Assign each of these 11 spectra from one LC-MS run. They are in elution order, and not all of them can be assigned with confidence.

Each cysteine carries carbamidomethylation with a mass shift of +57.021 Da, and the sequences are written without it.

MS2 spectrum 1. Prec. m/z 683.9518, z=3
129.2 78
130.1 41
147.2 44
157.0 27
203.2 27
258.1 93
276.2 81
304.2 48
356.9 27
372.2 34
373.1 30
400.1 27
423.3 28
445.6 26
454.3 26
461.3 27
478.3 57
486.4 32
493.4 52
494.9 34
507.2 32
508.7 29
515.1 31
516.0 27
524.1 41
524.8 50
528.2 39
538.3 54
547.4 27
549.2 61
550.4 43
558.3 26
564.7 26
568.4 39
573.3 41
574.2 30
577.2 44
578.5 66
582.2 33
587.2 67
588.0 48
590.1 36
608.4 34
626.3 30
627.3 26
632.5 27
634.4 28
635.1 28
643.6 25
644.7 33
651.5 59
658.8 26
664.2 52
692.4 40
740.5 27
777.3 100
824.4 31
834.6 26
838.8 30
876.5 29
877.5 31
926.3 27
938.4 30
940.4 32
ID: SDTAGHDS[+79.9663]ANHVIDASDEK selected as M+1 [90%]; or SDT[+79.9663]AGHDSANHVIDASDEK selected as M+1 [10%]
PTMs: phosphorylation on S8
Elemental formula: C78H122N25O38P
Calculated mass: 2047.8120 Da
From protein: Kelch repeat-containing protein 1 (KEL1, P38853)
Position in protein: 727-745
Taxon: Saccharomyces cerevisiae
Neutral mass: 2048.834 Da (M+1 peak)
Peak identities (top candidate):
129.2 78 y1-18
130.1 41 ?
147.2 44 y1
157.0 27 ?
203.2 27 b2
258.1 93 ?
276.2 81 y2
304.2 48 b3
356.9 27 ?
372.2 34 ?
373.1 30 ?
400.1 27 ?
423.3 28 ?
445.6 26 ?
454.3 26 ?
461.3 27 ?
478.3 57 y4
486.4 32 ?
493.4 52 ?
494.9 34 ?
507.2 32 y9^2
508.7 29 ?
515.1 31 ?
516.0 27 ?
524.1 41 ?
524.8 50 b15^3
528.2 39 ?
538.3 54 b11-98^2
547.4 27 ?
549.2 61 y5
550.4 43 ?
558.3 26 ?
564.7 26 y10^2
568.4 39 ?
573.3 41 ?
574.2 30 ?
577.2 44 ?
578.5 66 ?
582.2 33 ?
587.2 67 b11^2
588.0 48 ?
590.1 36 ?
608.4 34 ?
626.3 30 ?
627.3 26 ?
632.5 27 ?
634.4 28 y12-98^2
635.1 28 ?
643.6 25 ?
644.7 33 ?
651.5 59 ?
658.8 26 ?
664.2 52 y6
692.4 40 ?
740.5 27 ?
777.3 100 y7
824.4 31 ?
834.6 26 ?
838.8 30 b17-98^2
876.5 29 y8
877.5 31 ?
926.3 27 ?
938.4 30 ?
940.4 32 ?

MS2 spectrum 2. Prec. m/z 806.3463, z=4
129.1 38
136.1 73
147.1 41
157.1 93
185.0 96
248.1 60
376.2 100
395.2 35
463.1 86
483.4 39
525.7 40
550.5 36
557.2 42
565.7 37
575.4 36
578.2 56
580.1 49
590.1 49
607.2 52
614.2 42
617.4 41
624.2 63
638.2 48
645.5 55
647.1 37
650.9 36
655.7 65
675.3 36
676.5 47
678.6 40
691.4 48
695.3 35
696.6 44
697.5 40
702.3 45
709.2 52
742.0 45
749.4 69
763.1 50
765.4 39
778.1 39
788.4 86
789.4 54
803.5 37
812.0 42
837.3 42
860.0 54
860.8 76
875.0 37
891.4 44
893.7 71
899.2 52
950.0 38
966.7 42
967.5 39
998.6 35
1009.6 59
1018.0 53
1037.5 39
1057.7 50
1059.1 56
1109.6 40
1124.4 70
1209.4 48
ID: LADQT[+79.9663]PHDDNSENCPNRSGGSTPLDSQTK selected as M+1 [40%]; or LADQTPHDDNS[+79.9663]EN[+0.9840]CPNRSGGSTPLDSQTK [15%]; or LADQTPHDDN[+0.9840]S[+79.9663]ENCPNRSGGSTPLDSQTK [10%]; or LADQTPHDDNS[+79.9663]ENCPN[+0.9840]RSGGSTPLDSQTK [10%]
Neutral mass: 3221.356 Da (M+1 peak)
Peak identities (top candidate):
129.1 38 y1-18
136.1 73 ?
147.1 41 y1
157.1 93 a2
185.0 96 b2
248.1 60 y2
376.2 100 y3
395.2 35 ?
463.1 86 y4
483.4 39 ?
525.7 40 ?
550.5 36 ?
557.2 42 ?
565.7 37 ?
575.4 36 ?
578.2 56 y5
580.1 49 ?
590.1 49 ?
607.2 52 ?
614.2 42 ?
617.4 41 ?
624.2 63 ?
638.2 48 ?
645.5 55 ?
647.1 37 ?
650.9 36 ?
655.7 65 ?
675.3 36 ?
676.5 47 ?
678.6 40 ?
691.4 48 y6
695.3 35 ?
696.6 44 ?
697.5 40 ?
702.3 45 b12^2
709.2 52 ?
742.0 45 ?
749.4 69 ?
763.1 50 ?
765.4 39 ?
778.1 39 ?
788.4 86 y7
789.4 54 y7 M+1
803.5 37 ?
812.0 42 ?
837.3 42 ?
860.0 54 ?
860.8 76 ?
875.0 37 ?
891.4 44 ?
893.7 71 ?
899.2 52 ?
950.0 38 ?
966.7 42 ?
967.5 39 ?
998.6 35 ?
1009.6 59 ?
1018.0 53 y19^2
1037.5 39 ?
1057.7 50 ?
1059.1 56 ?
1109.6 40 ?
1124.4 70 ?
1209.4 48 ?

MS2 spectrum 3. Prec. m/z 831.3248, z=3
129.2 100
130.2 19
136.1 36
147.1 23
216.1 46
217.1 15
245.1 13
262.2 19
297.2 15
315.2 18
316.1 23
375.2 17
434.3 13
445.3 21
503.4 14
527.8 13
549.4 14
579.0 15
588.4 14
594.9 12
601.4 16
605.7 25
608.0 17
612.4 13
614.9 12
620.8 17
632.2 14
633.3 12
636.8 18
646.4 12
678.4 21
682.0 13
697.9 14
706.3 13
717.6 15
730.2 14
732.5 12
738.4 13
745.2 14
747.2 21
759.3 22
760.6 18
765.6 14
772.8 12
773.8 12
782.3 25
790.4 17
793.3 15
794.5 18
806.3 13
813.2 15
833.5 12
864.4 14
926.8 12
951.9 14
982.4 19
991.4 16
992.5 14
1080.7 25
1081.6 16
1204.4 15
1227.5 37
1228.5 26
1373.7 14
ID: SKVEDAEYES[+79.9663]S[+79.9663]DDEDEKLDK selected as M+1 [40%]; or SKVEDAEY[+79.9663]ESS[+79.9663]DDEDEKLDK selected as M+1 [40%]; or SKVEDAEY[+79.9663]ES[+79.9663]SDDEDEKLDK selected as M+1 [15%]
From protein: rRNA biogenesis protein RRP5 (RRP5, Q05022)
Position in protein: 178-197
Taxon: Saccharomyces cerevisiae
Neutral mass: 2490.953 Da (M+1 peak)
Peak identities (top candidate):
129.2 100 y1-18
130.2 19 ?
136.1 36 Imm-Y
147.1 23 y1
216.1 46 b2
217.1 15 ?
245.1 13 ?
262.2 19 y2
297.2 15 b3-18
315.2 18 b3
316.1 23 ?
375.2 17 y3
434.3 13 ?
445.3 21 ?
503.4 14 y4
527.8 13 ?
549.4 14 ?
579.0 15 ?
588.4 14 y10-98^2
594.9 12 ?
601.4 16 ?
605.7 25 ?
608.0 17 ?
612.4 13 ?
614.9 12 ?
620.8 17 ?
632.2 14 y5
633.3 12 ?
636.8 18 ?
646.4 12 ?
678.4 21 ?
682.0 13 ?
697.9 14 ?
706.3 13 ?
717.6 15 ?
730.2 14 ?
732.5 12 ?
738.4 13 ?
745.2 14 ?
747.2 21 ?
759.3 22 b7
760.6 18 ?
765.6 14 ?
772.8 12 ?
773.8 12 ?
782.3 25 ?
790.4 17 ?
793.3 15 ?
794.5 18 ?
806.3 13 ?
813.2 15 ?
833.5 12 ?
864.4 14 ?
926.8 12 ?
951.9 14 ?
982.4 19 ?
991.4 16 y8
992.5 14 ?
1080.7 25 ?
1081.6 16 ?
1204.4 15 ?
1227.5 37 ?
1228.5 26 ?
1373.7 14 ?

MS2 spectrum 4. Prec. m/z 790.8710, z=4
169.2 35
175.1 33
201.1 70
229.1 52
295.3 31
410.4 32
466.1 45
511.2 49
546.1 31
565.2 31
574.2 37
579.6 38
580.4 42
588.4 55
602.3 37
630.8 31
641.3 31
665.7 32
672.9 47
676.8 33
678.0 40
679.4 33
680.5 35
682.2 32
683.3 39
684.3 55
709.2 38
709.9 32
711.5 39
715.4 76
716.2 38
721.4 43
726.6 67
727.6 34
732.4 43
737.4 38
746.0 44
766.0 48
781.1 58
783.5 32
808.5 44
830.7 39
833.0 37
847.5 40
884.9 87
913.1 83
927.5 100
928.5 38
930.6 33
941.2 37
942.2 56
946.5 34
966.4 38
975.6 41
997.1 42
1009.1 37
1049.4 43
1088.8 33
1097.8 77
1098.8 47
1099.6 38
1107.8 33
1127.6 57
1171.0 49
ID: RS[+79.9663]PSTPIM[+15.9949]PSQNSNNSSSTSAIRPNNYR selected as M+1 [45%]; or RSPST[+79.9663]PIM[+15.9949]PSQNSNNSSSTSAIRPNNYR selected as M+1 [35%]; or RSPS[+79.9663]TPIM[+15.9949]PSQNSNNSSSTSAIRPNNYR selected as M+1 [15%]
From protein: Flippase kinase 1 (FPK1, P53739)
Position in protein: 197-224
Taxon: Saccharomyces cerevisiae
Neutral mass: 3159.455 Da (M+1 peak)
Peak identities (top candidate):
169.2 35 ?
175.1 33 y1
201.1 70 ?
229.1 52 ?
295.3 31 ?
410.4 32 ?
466.1 45 ?
511.2 49 ?
546.1 31 ?
565.2 31 ?
574.2 37 ?
579.6 38 ?
580.4 42 ?
588.4 55 ?
602.3 37 ?
630.8 31 ?
641.3 31 ?
665.7 32 ?
672.9 47 ?
676.8 33 ?
678.0 40 ?
679.4 33 ?
680.5 35 ?
682.2 32 ?
683.3 39 ?
684.3 55 ?
709.2 38 ?
709.9 32 ?
711.5 39 ?
715.4 76 ?
716.2 38 ?
721.4 43 b7-98
726.6 67 ?
727.6 34 ?
732.4 43 ?
737.4 38 ?
746.0 44 ?
766.0 48 precursor-98^4
781.1 58 ?
783.5 32 ?
808.5 44 ?
830.7 39 ?
833.0 37 ?
847.5 40 ?
884.9 87 y16^2 or y24^3
913.1 83 ?
927.5 100 ?
928.5 38 ?
930.6 33 ?
941.2 37 ?
942.2 56 ?
946.5 34 ?
966.4 38 b8
975.6 41 ?
997.1 42 ?
1009.1 37 ?
1049.4 43 y19^2
1088.8 33 ?
1097.8 77 y20^2
1098.8 47 ?
1099.6 38 ?
1107.8 33 ?
1127.6 57 ?
1171.0 49 y21^2 or b22^2

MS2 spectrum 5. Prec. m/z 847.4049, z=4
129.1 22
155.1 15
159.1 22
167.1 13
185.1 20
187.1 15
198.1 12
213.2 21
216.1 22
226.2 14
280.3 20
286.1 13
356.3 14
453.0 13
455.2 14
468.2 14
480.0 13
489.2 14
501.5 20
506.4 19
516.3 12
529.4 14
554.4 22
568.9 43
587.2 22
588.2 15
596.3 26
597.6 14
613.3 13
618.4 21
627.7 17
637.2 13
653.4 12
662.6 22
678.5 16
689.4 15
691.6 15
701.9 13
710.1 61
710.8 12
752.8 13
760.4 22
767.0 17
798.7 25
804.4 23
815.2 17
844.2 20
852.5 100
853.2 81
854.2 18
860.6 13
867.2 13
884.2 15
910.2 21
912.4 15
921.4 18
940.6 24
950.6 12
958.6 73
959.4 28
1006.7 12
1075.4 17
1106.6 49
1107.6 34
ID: S[+79.9663]LPSSSTTNTNSNVPDPSTPSKPNLEVNHQR selected as M+1 [20%]; or SLPS[+79.9663]SSTTNTNSNVPDPSTPSKPNLEVNHQR selected as M+1 [15%]; or SLPSSS[+79.9663]TTNTNSNVPDPSTPSKPNLEVNHQR selected as M+1 [15%]; or SLPSS[+79.9663]STTNTNSNVPDPSTPSKPNLEVNHQR selected as M+1 [10%]
Neutral mass: 3385.590 Da (M+1 peak)
Peak identities (top candidate):
129.1 22 ?
155.1 15 ?
159.1 22 ?
167.1 13 ?
185.1 20 ?
187.1 15 ?
198.1 12 ?
213.2 21 ?
216.1 22 ?
226.2 14 ?
280.3 20 b3-98
286.1 13 y2-17
356.3 14 ?
453.0 13 ?
455.2 14 ?
468.2 14 ?
480.0 13 ?
489.2 14 ?
501.5 20 ?
506.4 19 ?
516.3 12 ?
529.4 14 ?
554.4 22 y4
568.9 43 y15^3
587.2 22 ?
588.2 15 ?
596.3 26 ?
597.6 14 ?
613.3 13 ?
618.4 21 ?
627.7 17 ?
637.2 13 ?
653.4 12 y5
662.6 22 ?
678.5 16 ?
689.4 15 ?
691.6 15 ?
701.9 13 ?
710.1 61 y12^2
710.8 12 ?
752.8 13 ?
760.4 22 ?
767.0 17 ?
798.7 25 ?
804.4 23 ?
815.2 17 ?
844.2 20 ?
852.5 100 y15^2
853.2 81 ?
854.2 18 ?
860.6 13 ?
867.2 13 ?
884.2 15 ?
910.2 21 y16^2
912.4 15 ?
921.4 18 ?
940.6 24 ?
950.6 12 ?
958.6 73 y17^2
959.4 28 ?
1006.7 12 ?
1075.4 17 ?
1106.6 49 y9
1107.6 34 y9 M+1

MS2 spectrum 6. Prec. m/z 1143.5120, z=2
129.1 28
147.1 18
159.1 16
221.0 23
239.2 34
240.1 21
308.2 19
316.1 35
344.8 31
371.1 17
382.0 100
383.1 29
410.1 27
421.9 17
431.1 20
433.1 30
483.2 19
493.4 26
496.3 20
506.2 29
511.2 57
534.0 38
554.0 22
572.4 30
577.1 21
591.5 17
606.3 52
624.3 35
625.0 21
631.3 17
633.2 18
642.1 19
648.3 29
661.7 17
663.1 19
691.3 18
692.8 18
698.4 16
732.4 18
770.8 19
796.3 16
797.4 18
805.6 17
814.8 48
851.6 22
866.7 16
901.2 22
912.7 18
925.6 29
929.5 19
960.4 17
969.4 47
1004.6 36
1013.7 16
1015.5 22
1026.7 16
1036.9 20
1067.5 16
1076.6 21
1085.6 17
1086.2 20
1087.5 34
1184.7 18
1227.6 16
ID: SANHTLTDELTTAT[+79.9663]TNTNGDK selected as M+1 [30%]; or SANHTLTDELTT[+79.9663]ATTNTNGDK selected as M+1 [25%]; or SANHTLTDELTTATT[+79.9663]NTNGDK selected as M+1 [20%]; or SANHTLTDELT[+79.9663]TATTNTNGDK selected as M+1 [15%]
From protein: GTP-binding protein RHO5 (RHO5, P53879)
Position in protein: 228-248
Taxon: Saccharomyces cerevisiae
Neutral mass: 2285.009 Da (M+1 peak)
Peak identities (top candidate):
129.1 28 y1-18
147.1 18 y1
159.1 16 b2
221.0 23 ?
239.2 34 ?
240.1 21 ?
308.2 19 ?
316.1 35 ?
344.8 31 ?
371.1 17 ?
382.0 100 ?
383.1 29 ?
410.1 27 b4
421.9 17 ?
431.1 20 ?
433.1 30 y4
483.2 19 a5
493.4 26 ?
496.3 20 ?
506.2 29 ?
511.2 57 b5
534.0 38 ?
554.0 22 ?
572.4 30 ?
577.1 21 ?
591.5 17 ?
606.3 52 b6-18
624.3 35 b6
625.0 21 ?
631.3 17 ?
633.2 18 ?
642.1 19 ?
648.3 29 y6
661.7 17 ?
663.1 19 ?
691.3 18 ?
692.8 18 ?
698.4 16 ?
732.4 18 ?
770.8 19 ?
796.3 16 ?
797.4 18 ?
805.6 17 ?
814.8 48 ?
851.6 22 ?
866.7 16 ?
901.2 22 ?
912.7 18 ?
925.6 29 ?
929.5 19 ?
960.4 17 ?
969.4 47 b9
1004.6 36 ?
1013.7 16 ?
1015.5 22 ?
1026.7 16 ?
1036.9 20 ?
1067.5 16 ?
1076.6 21 ?
1085.6 17 ?
1086.2 20 ?
1087.5 34 ?
1184.7 18 ?
1227.6 16 ?

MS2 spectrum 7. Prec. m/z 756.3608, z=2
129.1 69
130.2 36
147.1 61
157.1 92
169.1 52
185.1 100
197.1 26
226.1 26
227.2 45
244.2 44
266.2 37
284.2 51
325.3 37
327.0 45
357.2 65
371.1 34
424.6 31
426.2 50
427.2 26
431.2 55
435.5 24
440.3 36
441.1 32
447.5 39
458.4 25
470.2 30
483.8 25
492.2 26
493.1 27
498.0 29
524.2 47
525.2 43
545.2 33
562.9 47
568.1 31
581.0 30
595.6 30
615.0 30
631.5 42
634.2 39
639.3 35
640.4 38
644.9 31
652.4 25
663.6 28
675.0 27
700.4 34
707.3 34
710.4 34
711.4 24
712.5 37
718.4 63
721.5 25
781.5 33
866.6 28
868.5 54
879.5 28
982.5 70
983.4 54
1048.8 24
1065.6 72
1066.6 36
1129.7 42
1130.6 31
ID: SPVM[+15.9949]NSAANVS[+79.9663]PLK selected as M+1 [90%]
PTMs: oxidation on M4 and phosphorylation on S11
Elemental formula: C60H104N17O24PS
Calculated mass: 1509.6898 Da
From protein: Serine/threonine-protein kinase STE20 (STE20, Q03497)
Position in protein: 492-505
Taxon: Saccharomyces cerevisiae
Neutral mass: 1510.707 Da (M+1 peak)
Peak identities:
129.1 69 y1-18
130.2 36 ?
147.1 61 y1
157.1 92 a2
169.1 52 ?
185.1 100 b2
197.1 26 ?
226.1 26 ?
227.2 45 ?
244.2 44 ?
266.2 37 b3-18
284.2 51 b3
325.3 37 ?
327.0 45 ?
357.2 65 y3
371.1 34 ?
424.6 31 ?
426.2 50 ?
427.2 26 ?
431.2 55 b4
435.5 24 ?
440.3 36 y8^2
441.1 32 ?
447.5 39 ?
458.4 25 ?
470.2 30 ?
483.8 25 y9^2
492.2 26 ?
493.1 27 ?
498.0 29 ?
524.2 47 y4
525.2 43 ?
545.2 33 b5
562.9 47 ?
568.1 31 ?
581.0 30 ?
595.6 30 ?
615.0 30 y12-98^2
631.5 42 ?
634.2 39 ?
639.3 35 y6-98
640.4 38 ?
644.9 31 ?
652.4 25 ?
663.6 28 y12^2 or y13-98^2
675.0 27 ?
700.4 34 ?
707.3 34 precursor-98^2
710.4 34 y7-98
711.4 24 ?
712.5 37 y13^2
718.4 63 ?
721.5 25 ?
781.5 33 y8-98
866.6 28 ?
868.5 54 y9-98
879.5 28 y8
982.5 70 y10-98
983.4 54 y10-98 M+1
1048.8 24 ?
1065.6 72 ?
1066.6 36 ?
1129.7 42 ?
1130.6 31 ?

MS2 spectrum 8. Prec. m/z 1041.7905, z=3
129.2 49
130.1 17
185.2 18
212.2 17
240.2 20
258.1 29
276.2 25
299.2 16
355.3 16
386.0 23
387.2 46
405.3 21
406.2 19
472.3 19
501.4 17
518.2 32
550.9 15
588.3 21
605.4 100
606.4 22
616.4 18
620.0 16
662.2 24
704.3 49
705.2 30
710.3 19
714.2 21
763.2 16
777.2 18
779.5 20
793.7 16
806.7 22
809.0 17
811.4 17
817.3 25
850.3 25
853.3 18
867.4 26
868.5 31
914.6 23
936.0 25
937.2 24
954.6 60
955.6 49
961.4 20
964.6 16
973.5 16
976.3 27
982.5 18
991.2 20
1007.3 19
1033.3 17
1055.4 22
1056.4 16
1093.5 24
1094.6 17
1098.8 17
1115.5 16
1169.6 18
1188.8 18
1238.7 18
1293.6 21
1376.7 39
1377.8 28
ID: KYLQETSENSLT[+79.9663]PTNS[+79.9663]NTSYVSNQEK selected as M+1 [50%]; or KYLQETSENSLT[+79.9663]PT[+79.9663]NSNTSYVSNQEK selected as M+1 [20%]; or KYLQETSENSLTPT[+79.9663]NS[+79.9663]NTSYVSNQEK selected as M+1 [10%]; or KYLQETSENS[+79.9663]LTPTNS[+79.9663]NTSYVSNQEK selected as M+1 [10%]
From protein: Protein NNF2 (NNF2, P53253)
Position in protein: 507-532
Taxon: Saccharomyces cerevisiae
Neutral mass: 3122.350 Da (M+1 peak)
Peak identities (top candidate):
129.2 49 y1-18
130.1 17 ?
185.2 18 ?
212.2 17 ?
240.2 20 ?
258.1 29 y2-18 or b4-18^2
276.2 25 y2
299.2 16 ?
355.3 16 ?
386.0 23 ?
387.2 46 b3-18 or y3-17
405.3 21 b3
406.2 19 ?
472.3 19 ?
501.4 17 ?
518.2 32 y4
550.9 15 ?
588.3 21 y5-17
605.4 100 y5
606.4 22 y5 M+1
616.4 18 ?
620.0 16 ?
662.2 24 b5
704.3 49 y6
705.2 30 ?
710.3 19 ?
714.2 21 ?
763.2 16 b6
777.2 18 ?
779.5 20 ?
793.7 16 ?
806.7 22 ?
809.0 17 ?
811.4 17 ?
817.3 25 ?
850.3 25 b7 or y7-17
853.3 18 ?
867.4 26 y7
868.5 31 ?
914.6 23 ?
936.0 25 ?
937.2 24 ?
954.6 60 y8
955.6 49 ?
961.4 20 b8-18
964.6 16 ?
973.5 16 ?
976.3 27 ?
982.5 18 ?
991.2 20 ?
1007.3 19 ?
1033.3 17 ?
1055.4 22 y9
1056.4 16 y9 M+1
1093.5 24 b9
1094.6 17 b9 M+1
1098.8 17 ?
1115.5 16 ?
1169.6 18 y10
1188.8 18 ?
1238.7 18 ?
1293.6 21 b11
1376.7 39 b12-98
1377.8 28 b12-98 M+1

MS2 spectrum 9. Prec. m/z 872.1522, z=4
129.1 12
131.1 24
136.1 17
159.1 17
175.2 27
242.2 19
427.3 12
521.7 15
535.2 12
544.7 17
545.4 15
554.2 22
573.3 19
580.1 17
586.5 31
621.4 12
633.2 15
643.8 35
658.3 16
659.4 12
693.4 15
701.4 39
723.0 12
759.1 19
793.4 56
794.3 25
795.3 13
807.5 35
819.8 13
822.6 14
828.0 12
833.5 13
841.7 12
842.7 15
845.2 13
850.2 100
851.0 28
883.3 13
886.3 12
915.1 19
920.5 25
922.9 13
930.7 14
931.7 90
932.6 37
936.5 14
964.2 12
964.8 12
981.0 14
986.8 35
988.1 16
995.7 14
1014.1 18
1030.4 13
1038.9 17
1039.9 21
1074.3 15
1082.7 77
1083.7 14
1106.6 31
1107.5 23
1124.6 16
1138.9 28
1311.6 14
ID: VNNDHINESTVSSQYLS[+79.9663]DDDELSLRPATER selected as M+1 [98%]
PTMs: phosphorylation on S17
Elemental formula: C140H223N42O60P
Calculated mass: 3483.5427 Da
From protein: Transposon Ty2-GR1 Gag polyprotein (TY2A-GR1, P0C2J2)
Position in protein: 408-437
Taxon: Saccharomyces cerevisiae
Neutral mass: 3484.580 Da (M+1 peak)
Peak identities:
129.1 12 ?
131.1 24 ?
136.1 17 Imm-Y
159.1 17 ?
175.2 27 y1
242.2 19 ?
427.3 12 ?
521.7 15 ?
535.2 12 ?
544.7 17 ?
545.4 15 ?
554.2 22 ?
573.3 19 y5
580.1 17 b5
586.5 31 y10^2
621.4 12 ?
633.2 15 ?
643.8 35 y11^2
658.3 16 ?
659.4 12 ?
693.4 15 b6
701.4 39 y12^2
723.0 12 ?
759.1 19 y13^2
793.4 56 y14-98^2
794.3 25 ?
795.3 13 ?
807.5 35 b7
819.8 13 ?
822.6 14 ?
828.0 12 ?
833.5 13 ?
841.7 12 ?
842.7 15 y7 or y14^2
845.2 13 b15^2
850.2 100 y15-98^2
851.0 28 ?
883.3 13 ?
886.3 12 ?
915.1 19 ?
920.5 25 ?
922.9 13 ?
930.7 14 ?
931.7 90 y24^3 or y16-98^2
932.6 37 ?
936.5 14 b8
964.2 12 ?
964.8 12 ?
981.0 14 ?
986.8 35 ?
988.1 16 ?
995.7 14 y17-98^2
1014.1 18 ?
1030.4 13 ?
1038.9 17 ?
1039.9 21 ?
1074.3 15 ?
1082.7 77 y19-98^2
1083.7 14 ?
1106.6 31 b10-18
1107.5 23 b10-18 M+1
1124.6 16 b10
1138.9 28 ?
1311.6 14 ?

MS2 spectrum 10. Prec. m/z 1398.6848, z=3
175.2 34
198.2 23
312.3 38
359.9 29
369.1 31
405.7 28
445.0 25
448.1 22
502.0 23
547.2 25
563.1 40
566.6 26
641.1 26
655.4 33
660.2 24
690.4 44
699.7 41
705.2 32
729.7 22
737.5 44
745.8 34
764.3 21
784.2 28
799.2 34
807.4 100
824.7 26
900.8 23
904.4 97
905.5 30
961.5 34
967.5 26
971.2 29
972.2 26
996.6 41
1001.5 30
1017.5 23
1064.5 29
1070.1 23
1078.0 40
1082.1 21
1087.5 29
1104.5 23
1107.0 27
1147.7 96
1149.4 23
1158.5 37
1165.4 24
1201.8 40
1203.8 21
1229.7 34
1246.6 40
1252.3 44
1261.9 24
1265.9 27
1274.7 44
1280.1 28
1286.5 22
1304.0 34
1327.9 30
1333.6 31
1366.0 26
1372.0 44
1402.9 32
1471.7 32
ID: AVITNRPGSVS[+79.9663]PIKS[+79.9663]PTSNFTTNTTQSVGSVPFSAPTER selected as M+1 [35%]; or AVITNRPGSVS[+79.9663]PIKSPTS[+79.9663]NFTTNTTQSVGSVPFSAPTER selected as M+1 [10%]; or AVITNRPGS[+79.9663]VSPIKS[+79.9663]PTSNFTTNTTQSVGSVPFSAPTER selected as M+1 [5%]; or AVITNRPGSVS[+79.9663]PIKSPT[+79.9663]SNFTTNTTQSVGSVPFSAPTER selected as M+1 [5%]
Neutral mass: 4193.033 Da (M+1 peak)
Peak identities (top candidate):
175.2 34 y1
198.2 23 ?
312.3 38 ?
359.9 29 ?
369.1 31 ?
405.7 28 b8^2
445.0 25 ?
448.1 22 ?
502.0 23 ?
547.2 25 ?
563.1 40 ?
566.6 26 ?
641.1 26 ?
655.4 33 b6
660.2 24 y6
690.4 44 ?
699.7 41 ?
705.2 32 ?
729.7 22 ?
737.5 44 ?
745.8 34 ?
764.3 21 ?
784.2 28 ?
799.2 34 ?
807.4 100 y7
824.7 26 ?
900.8 23 ?
904.4 97 y8
905.5 30 y8 M+1
961.5 34 ?
967.5 26 a10
971.2 29 ?
972.2 26 ?
996.6 41 ?
1001.5 30 ?
1017.5 23 ?
1064.5 29 ?
1070.1 23 ?
1078.0 40 ?
1082.1 21 ?
1087.5 29 ?
1104.5 23 ?
1107.0 27 ?
1147.7 96 y11
1149.4 23 ?
1158.5 37 b21^2
1165.4 24 ?
1201.8 40 ?
1203.8 21 ?
1229.7 34 y12-17
1246.6 40 y12
1252.3 44 ?
1261.9 24 ?
1265.9 27 b23^2
1274.7 44 b13-98
1280.1 28 ?
1286.5 22 ?
1304.0 34 y36^3
1327.9 30 ?
1333.6 31 y13
1366.0 26 precursor-98^3
1372.0 44 ?
1402.9 32 b14-98
1471.7 32 ?

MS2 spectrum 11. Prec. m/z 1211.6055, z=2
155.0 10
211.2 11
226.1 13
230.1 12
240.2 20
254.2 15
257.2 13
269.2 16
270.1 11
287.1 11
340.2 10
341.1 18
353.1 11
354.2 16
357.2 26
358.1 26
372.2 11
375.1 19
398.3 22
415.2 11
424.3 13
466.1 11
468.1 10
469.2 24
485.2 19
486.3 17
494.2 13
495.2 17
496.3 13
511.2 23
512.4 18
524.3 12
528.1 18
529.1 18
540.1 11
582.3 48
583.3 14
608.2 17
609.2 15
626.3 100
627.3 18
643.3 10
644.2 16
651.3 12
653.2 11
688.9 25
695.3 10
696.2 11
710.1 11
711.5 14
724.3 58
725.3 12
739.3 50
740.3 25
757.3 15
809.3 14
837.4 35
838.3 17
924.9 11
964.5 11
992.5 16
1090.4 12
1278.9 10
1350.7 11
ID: ARTS[+79.9663]LDLPGVTNAASLIGTQQNN selected as M+1 [55%]; or ART[+79.9663]SLDLPGVTNAASLIGTQQNN selected as M+1 [35%]
From protein: Phospholipid-transporting ATPase DNF1 (DNF1, P32660)
Position in protein: 1549-1571
Taxon: Saccharomyces cerevisiae
Neutral mass: 2421.196 Da (M+1 peak)
Peak identities (top candidate):
155.0 10 ?
211.2 11 b2-17
226.1 13 ?
230.1 12 y2-17
240.2 20 ?
254.2 15 ?
257.2 13 ?
269.2 16 ?
270.1 11 ?
287.1 11 ?
340.2 10 ?
341.1 18 ?
353.1 11 ?
354.2 16 ?
357.2 26 y3-18
358.1 26 y3-17
372.2 11 ?
375.1 19 y3
398.3 22 b4-98
415.2 11 ?
424.3 13 ?
466.1 11 ?
468.1 10 a4
469.2 24 ?
485.2 19 y4-18
486.3 17 ?
494.2 13 ?
495.2 17 ?
496.3 13 ?
511.2 23 b5-98
512.4 18 ?
524.3 12 ?
528.1 18 ?
529.1 18 ?
540.1 11 ?
582.3 48 ?
583.3 14 ?
608.2 17 ?
609.2 15 ?
626.3 100 b6-98
627.3 18 b6-98 M+1
643.3 10 y6-18
644.2 16 ?
651.3 12 ?
653.2 11 ?
688.9 25 ?
695.3 10 ?
696.2 11 a6
710.1 11 ?
711.5 14 ?
724.3 58 b6
725.3 12 b6 M+1
739.3 50 b7-98
740.3 25 b7-98 M+1
757.3 15 y7-17
809.3 14 a7
837.4 35 b7
838.3 17 b7 M+1
924.9 11 ?
964.5 11 ?
992.5 16 b10-98
1090.4 12 b10
1278.9 10 ?
1350.7 11 ?

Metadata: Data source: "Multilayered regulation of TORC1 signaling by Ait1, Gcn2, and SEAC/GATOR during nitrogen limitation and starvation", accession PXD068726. Source organism: Saccharomyces cerevisiae. Digestion: trypsin. Note that the instrument was Orbitrap Fusion Lumos. MS2 resolution: low (0.5 m/z tolerance).